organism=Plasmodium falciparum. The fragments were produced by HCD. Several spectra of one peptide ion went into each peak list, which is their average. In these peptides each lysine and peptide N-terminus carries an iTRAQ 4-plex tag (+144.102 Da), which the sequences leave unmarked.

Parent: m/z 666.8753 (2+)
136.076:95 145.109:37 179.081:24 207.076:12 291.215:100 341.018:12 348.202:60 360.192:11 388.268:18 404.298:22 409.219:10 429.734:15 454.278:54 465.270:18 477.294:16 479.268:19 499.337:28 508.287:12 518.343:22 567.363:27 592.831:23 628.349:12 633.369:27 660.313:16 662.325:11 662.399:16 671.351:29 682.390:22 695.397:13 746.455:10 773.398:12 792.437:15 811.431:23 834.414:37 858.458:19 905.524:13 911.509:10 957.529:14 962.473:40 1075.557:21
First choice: LIQYYVSFR, probability 99%
Monoisotopic mass: 1331.7360 Da
Residues the ladder does not order: S7-R9
Peak annotations: 409.219 y3, 508.287 y4, 671.351 y5, 834.414 y6, 962.473 y7, 1075.557 y8, 499.337 b3, 662.399 b4, 136.076 imm Y, 145.109 intact tag